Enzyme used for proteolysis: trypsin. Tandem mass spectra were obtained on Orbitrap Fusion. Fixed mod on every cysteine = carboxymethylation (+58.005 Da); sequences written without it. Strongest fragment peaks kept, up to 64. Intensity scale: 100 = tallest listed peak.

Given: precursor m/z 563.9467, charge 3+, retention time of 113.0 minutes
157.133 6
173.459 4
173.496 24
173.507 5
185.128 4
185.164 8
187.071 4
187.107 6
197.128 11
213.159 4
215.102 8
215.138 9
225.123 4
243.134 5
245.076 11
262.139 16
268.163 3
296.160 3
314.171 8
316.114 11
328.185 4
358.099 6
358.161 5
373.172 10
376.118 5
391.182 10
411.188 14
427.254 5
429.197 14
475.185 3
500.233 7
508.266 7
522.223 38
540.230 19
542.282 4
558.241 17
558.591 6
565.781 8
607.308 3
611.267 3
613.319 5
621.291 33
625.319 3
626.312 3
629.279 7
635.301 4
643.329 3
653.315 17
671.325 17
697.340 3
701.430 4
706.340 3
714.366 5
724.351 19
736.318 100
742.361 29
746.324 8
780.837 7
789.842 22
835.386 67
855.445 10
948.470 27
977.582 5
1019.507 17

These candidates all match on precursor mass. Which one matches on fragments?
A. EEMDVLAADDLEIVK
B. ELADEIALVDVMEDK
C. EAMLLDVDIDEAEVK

ELADEIALVDVMEDK, labeled B. Matched b and y ions per candidate: 0 for A, 16 for B and 0 for C.

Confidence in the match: 99%
Marked peaks: y2 = 262.139, y3 = 391.182, y4 = 522.223, y5 = 621.291, y6 = 736.318, y7 = 835.386, y8 = 948.470, y9 = 1019.507, y13++ = 724.351, b2 = 243.134, b3 = 314.171, b4 = 429.197, b5 = 558.241, b6 = 671.325, b7 = 742.361, b8 = 855.445, y3-H2O = 373.172, b2-H2O = 225.123, b3-H2O = 296.160, b4-H2O = 411.188, b5-H2O = 540.230, b6-H2O = 653.315, a2 = 215.138, a6 = 643.329, a7 = 714.366, LA-CO internal = 157.133, LA internal = 185.128, LV-CO internal = 185.164, AD internal = 187.071, VD-CO internal = 187.107, LV internal = 213.159, VD internal = 215.102, DE internal = 245.076, ADE internal = 316.114, LVD internal = 328.185, DEI internal = 358.161, MED internal = 376.118, EIAL internal = 427.254, DVME internal = 475.185